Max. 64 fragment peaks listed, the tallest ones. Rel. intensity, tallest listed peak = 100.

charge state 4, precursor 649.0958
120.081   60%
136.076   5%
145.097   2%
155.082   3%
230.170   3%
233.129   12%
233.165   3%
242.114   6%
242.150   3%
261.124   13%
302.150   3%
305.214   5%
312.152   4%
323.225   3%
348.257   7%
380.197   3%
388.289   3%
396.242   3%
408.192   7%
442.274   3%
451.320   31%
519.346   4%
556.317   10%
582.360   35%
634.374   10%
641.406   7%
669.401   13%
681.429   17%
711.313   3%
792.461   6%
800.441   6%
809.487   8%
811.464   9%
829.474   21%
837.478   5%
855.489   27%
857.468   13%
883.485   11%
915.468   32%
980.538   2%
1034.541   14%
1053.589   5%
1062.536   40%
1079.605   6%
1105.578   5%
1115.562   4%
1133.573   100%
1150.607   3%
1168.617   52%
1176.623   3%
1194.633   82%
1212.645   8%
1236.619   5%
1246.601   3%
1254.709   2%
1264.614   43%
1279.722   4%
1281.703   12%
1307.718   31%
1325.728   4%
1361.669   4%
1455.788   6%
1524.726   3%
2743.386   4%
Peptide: (+304.21)-HNIMDFAMPYFIQVMK(+304.21), 99%
Modified residues: a TMTpro tag on the N-terminus and a TMTpro tag on K16 | Mass error: -0.4 ppm | Cleavages seen: 14 of 15 | Taxon: Rattus norvegicus | Precursor neutral mass: 2592.354 Da
Matched peaks:
120.081	immonium F
136.076	immonium Y
233.129	PY-CO internal
242.150	IQ internal
261.124	PY internal
305.214	cleaved tag
408.192	PYF internal
442.274	b1+
451.320	y1+
556.317	b2+
582.360	y2+
641.406	a3+
669.401	b3+
681.429	y3+
792.461	y4-NH3+
800.441	b4+
809.487	y4+
915.468	b5+
1034.541	a6+
1062.536	b6+
1105.578	a7+
1115.562	b7-H2O+
1133.573	b7+
1236.619	a8+
1246.601	b8-H2O+
1264.614	b8+
1361.669	b9+
1524.726	b10+

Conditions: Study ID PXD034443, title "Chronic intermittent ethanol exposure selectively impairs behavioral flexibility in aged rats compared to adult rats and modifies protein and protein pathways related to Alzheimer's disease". Sample: Rattus norvegicus. Recorded for this sample: material: hippocampus; time: aged (70 weeks old at start); tmt mix: ethanol gavage and water gavage rats; fraction: 24. The enzyme used for digestion was trypsin. Measurements were performed with Q Exactive HF as the instrument.